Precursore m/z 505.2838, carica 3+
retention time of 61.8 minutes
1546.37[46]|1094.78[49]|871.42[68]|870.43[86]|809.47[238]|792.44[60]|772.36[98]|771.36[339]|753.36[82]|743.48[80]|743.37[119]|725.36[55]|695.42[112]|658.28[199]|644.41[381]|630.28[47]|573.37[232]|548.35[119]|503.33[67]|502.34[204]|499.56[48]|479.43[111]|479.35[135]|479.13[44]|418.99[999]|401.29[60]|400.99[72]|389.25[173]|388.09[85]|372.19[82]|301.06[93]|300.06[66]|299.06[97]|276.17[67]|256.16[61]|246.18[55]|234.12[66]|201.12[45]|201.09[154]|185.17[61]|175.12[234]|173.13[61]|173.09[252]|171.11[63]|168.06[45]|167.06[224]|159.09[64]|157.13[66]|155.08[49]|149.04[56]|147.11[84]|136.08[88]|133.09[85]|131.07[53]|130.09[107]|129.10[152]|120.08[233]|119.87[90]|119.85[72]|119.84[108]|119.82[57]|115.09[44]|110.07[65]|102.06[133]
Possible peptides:
1. EGDREAIVAALLTR (prob. 99%)
Organism: Homo sapiens; Observed mass: 1512.830 Da
Peak assignments:
1546.37[46] "n/a"|1094.78[49] "n/a"|871.42[68] "n/a"|870.43[86] "b8"|809.47[238] "n/a"|792.44[60] "n/a"|772.36[98] "n/a"|771.36[339] "b7"|753.36[82] "b7-H2O"|743.48[80] "y7"|743.37[119] "a7"|725.36[55] "n/a"|695.42[112] "n/a"|658.28[199] "b6"|644.41[381] "y6"|630.28[47] "a6"|573.37[232] "y5"|548.35[119] "n/a"|503.33[67] "n/a"|502.34[204] "y4"|499.56[48] "n/a"|479.43[111] "n/a"|479.35[135] "n/a"|479.13[44] "n/a"|418.99[999] "n/a"|401.29[60] "n/a"|400.99[72] "n/a"|389.25[173] "y3"|388.09[85] "n/a"|372.19[82] "n/a"|301.06[93] "n/a"|300.06[66] "n/a"|299.06[97] "n/a"|276.17[67] "y2"|256.16[61] "AAL internal"|246.18[55] "n/a"|234.12[66] "n/a"|201.12[45] "n/a"|201.09[154] "n/a"|185.17[61] "n/a"|175.12[234] "y1"|173.13[61] "n/a"|173.09[252] "n/a"|171.11[63] "n/a"|168.06[45] "n/a"|167.06[224] "n/a"|159.09[64] "n/a"|157.13[66] "n/a"|155.08[49] "n/a"|149.04[56] "n/a"|147.11[84] "n/a"|136.08[88] "n/a"|133.09[85] "n/a"|131.07[53] "n/a"|130.09[107] "n/a"|129.10[152] "n/a"|120.08[233] "n/a"|119.87[90] "n/a"|119.85[72] "n/a"|119.84[108] "n/a"|119.82[57] "n/a"|115.09[44] "n/a"|110.07[65] "n/a"|102.06[133] "a1"

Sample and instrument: Source species: Homo sapiens. Recorded for this sample: extract: RIME chromatin immunoprecipitation. Proteins were subjected to digestion with trypsin. The spectra come from Q Exactive, and fragmentation was by HCD.